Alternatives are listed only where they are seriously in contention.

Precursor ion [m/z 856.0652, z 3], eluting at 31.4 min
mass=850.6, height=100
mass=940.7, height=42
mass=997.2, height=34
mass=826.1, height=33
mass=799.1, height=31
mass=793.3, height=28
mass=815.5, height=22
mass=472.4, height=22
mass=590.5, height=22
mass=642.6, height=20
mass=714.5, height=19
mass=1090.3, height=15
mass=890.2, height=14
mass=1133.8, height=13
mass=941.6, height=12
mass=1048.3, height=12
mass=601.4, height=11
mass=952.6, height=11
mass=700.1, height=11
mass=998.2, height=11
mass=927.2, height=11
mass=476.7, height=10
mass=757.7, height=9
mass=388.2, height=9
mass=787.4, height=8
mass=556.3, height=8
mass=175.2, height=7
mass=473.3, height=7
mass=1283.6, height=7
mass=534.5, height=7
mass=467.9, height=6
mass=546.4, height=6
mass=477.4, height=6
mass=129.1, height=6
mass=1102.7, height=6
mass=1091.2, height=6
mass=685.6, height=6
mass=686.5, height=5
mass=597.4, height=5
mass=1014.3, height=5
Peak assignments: 940.7 is y16^2, 997.2 is y17^2, 826.1 is y14^2, 799.1 is y20^3 or b14-H2O^2, 815.5 is y7, 472.4 is y4, 642.6 is y11^2 or b11^2, 714.5 is y6, 1090.3 is y18^2, 890.2 is y15^2, 1133.8 is y19^2, 1048.3 is b18^2, 601.4 is y5, 952.6 is y8, 700.1 is y12^2, 927.2 is b16^2, 476.7 is y8^2, 757.7 is y13^2, 388.2 is b4, 556.3 is b5-H2O, 175.2 is y1, 473.3 is y4 M+1, 534.5 is y9^2, 546.4 is a5
Best hit: GDQSWITKHDDSEDHTIEPLSR
P(correct): 0.99
Elemental formula: C108H164N32O41
Theoretical neutral mass: 2565.1732 Da
Precursor mass error: +0.2 ppm
Explained intensity: 62%
Bonds covered: 15 of 21
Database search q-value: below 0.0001
From protein: Zinc finger protein 185 (Zfp185, G5E8W8)
Neutral mass: 2565.174 Da
Order not shown by the fragments: G1-Q3, D11-E13, P19-S21

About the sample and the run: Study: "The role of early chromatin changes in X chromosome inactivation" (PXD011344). Sample: Mus musculus. The protease used was trypsin. The instrument was Orbitrap Fusion, and the fragmentation method was HCD. Fragments were measured at unit resolution, so match them within 0.5 m/z.